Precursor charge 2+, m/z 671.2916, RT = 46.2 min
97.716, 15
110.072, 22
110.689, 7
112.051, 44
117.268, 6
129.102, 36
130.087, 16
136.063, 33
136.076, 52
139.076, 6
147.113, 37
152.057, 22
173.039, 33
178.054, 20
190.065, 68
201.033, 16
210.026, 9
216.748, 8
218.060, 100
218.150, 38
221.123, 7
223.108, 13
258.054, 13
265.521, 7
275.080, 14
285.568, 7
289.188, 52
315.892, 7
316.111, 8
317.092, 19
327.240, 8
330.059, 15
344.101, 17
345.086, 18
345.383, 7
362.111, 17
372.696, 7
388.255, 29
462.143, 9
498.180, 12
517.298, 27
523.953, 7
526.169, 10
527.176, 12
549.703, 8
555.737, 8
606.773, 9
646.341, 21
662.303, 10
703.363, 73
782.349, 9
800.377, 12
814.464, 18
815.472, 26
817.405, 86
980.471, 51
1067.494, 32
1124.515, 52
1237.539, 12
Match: NCGSYNGEEVAAK (near certain)
Calculated monoisotopic mass: 1340.5667 Da
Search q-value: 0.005
Protein match: Large ribosomal subunit protein bL32 (rpmF, P66209)
Location: 45-57
Species: Staphylococcus aureus
Observed mass: 1340.569 Da
Residues whose order the peaks leave open: N1-C2
Ions assigned: 147.113 y1, 218.150 y2, 289.188 y3, 388.255 y4, 517.298 y5, 646.341 y6, 703.363 y7, 817.405 y8, 980.471 y9, 1067.494 y10, 1124.515 y11, 218.060 b2, 275.080 b3, 362.111 b4, 129.102 y1-H2O, 130.087 y1-NH3, 800.377 y8-NH3, 201.033 b2-NH3, 258.054 b3-NH3, 344.101 b4-H2O, 345.086 b4-NH3, 190.065 a2, 316.111 internal GEE, 136.076 immonium Y

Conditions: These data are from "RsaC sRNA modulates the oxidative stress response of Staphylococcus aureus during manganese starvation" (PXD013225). Sample organism: Staphylococcus aureus. Conditions of this sample: material: cytoplasmic proteins; method: label-free nanoLC-MS/MS. Digestion protease: trypsin.